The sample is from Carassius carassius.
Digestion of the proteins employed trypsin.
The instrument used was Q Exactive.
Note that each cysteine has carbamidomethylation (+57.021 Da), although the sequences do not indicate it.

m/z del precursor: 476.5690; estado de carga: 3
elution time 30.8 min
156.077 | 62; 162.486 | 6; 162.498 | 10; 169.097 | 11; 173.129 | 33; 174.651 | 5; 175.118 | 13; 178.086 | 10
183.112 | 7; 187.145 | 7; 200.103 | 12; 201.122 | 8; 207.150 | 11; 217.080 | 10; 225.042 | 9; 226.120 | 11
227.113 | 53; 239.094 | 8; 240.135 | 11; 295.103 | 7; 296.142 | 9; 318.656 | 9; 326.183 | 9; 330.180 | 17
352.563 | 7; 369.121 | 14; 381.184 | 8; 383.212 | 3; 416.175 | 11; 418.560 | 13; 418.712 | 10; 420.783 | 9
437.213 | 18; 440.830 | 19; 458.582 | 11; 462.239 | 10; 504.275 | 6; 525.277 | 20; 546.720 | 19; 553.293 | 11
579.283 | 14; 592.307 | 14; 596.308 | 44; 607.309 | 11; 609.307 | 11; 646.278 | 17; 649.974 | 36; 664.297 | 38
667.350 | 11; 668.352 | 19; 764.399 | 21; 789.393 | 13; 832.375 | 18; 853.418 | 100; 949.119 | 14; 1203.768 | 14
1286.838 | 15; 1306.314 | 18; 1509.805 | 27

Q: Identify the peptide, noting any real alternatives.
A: GDKDFTPAAAQVAH (confident)

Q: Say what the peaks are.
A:
156.077 → y(1)
227.113 → y(2)
596.308 → y(6)
664.297 → b(6)
764.399 → y(8)
525.277 → y(5)
832.375 → b(8)
437.213 → y(4)-NH3
646.278 → b(6)-H2O
579.283 → y(6)-NH3
416.175 → b(4)
667.350 → y(7)
240.135 → int(PAA)
326.183 → y(3)
381.184 → b(7)++

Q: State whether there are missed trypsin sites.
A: missed=1; after K3.

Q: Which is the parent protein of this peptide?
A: Death-associated protein 1 (LOC113041949, A0A6P6J7L1, Carassius auratus), residues 67 to 80; the same sequence is also encoded elsewhere (other genes: 1).

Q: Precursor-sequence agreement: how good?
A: The calculated m/z comes out at 476.5686, for an error of +0.8 ppm.